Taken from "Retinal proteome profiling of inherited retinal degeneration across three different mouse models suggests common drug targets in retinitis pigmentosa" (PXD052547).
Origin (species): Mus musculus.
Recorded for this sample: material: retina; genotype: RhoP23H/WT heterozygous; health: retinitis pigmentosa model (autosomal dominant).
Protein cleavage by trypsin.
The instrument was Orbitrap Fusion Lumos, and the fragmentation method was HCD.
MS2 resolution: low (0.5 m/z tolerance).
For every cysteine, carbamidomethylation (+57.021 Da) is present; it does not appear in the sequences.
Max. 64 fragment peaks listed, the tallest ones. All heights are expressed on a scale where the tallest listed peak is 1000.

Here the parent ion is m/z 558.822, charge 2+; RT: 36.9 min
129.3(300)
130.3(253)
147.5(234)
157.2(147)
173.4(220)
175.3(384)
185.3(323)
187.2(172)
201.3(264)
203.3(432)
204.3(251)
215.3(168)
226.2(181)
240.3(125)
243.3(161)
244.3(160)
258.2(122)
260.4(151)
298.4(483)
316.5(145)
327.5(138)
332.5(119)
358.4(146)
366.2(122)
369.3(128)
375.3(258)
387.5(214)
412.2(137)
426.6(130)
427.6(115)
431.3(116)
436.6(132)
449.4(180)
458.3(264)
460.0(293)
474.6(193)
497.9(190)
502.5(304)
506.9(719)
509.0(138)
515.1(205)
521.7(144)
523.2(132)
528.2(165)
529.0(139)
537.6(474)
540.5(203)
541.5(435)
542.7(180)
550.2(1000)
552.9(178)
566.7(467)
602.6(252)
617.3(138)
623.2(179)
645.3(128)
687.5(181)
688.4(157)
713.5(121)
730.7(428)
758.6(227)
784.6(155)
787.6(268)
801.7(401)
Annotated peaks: 550.2 is precursor-H2O^2 | 298.4 is b3-H2O | 203.3 is b2 | 730.7 is y6 | 801.7 is y7 | 175.3 is a2 | 185.3 is b2-H2O | 129.3 is y1-H2O | 375.3 is y3 | 602.6 is y5 | 204.3 is y2 | 147.5 is y1 | 387.5 is b4 | 474.6 is y4 | 316.5 is b3 | 369.3 is b4-H2O
ID: TTIAQQVK[+43.0058]GK - very likely, 90%
Mods: carbamylation on K8; Monoisotopic mass: 1115.6299 Da; Cleavages seen: 8 of 9; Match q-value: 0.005; Source protein: Vesicle-fusing ATPase (Nsf, P46460); Location: 692-701; Precursor neutral mass: 1115.629 Da